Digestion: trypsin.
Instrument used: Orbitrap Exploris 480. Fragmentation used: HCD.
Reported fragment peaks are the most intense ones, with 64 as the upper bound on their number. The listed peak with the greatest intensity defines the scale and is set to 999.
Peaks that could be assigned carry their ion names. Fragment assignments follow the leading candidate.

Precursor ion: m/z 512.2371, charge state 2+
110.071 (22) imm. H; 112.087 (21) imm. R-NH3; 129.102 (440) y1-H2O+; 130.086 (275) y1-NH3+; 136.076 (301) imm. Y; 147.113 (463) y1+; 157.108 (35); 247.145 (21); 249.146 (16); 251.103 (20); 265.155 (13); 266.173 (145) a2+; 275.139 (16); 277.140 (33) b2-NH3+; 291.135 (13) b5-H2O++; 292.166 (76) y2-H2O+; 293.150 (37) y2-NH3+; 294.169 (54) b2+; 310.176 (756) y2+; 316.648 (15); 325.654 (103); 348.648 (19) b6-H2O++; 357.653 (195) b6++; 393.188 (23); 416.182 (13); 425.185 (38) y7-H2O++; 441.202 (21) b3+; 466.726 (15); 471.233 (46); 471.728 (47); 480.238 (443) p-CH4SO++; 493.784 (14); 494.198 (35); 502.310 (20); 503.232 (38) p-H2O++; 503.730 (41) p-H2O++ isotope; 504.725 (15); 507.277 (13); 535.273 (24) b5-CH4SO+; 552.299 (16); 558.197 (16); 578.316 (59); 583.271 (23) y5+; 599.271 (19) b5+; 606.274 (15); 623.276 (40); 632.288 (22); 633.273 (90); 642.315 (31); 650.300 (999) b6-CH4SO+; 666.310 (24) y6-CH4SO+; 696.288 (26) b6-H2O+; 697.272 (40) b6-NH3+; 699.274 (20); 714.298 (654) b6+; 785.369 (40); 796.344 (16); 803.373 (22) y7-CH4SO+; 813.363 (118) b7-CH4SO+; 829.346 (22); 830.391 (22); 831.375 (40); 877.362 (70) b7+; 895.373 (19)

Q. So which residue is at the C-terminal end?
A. Lysine (K)

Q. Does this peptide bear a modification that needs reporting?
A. Yes, this peptide has oxidation on M3.

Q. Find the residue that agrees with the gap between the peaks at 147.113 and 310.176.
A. A residue mass of 163.063, that of tyrosine (Y), matches the observed gap of 163.063.

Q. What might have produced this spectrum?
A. RHM(+15.99)GTDYK - firm, 99%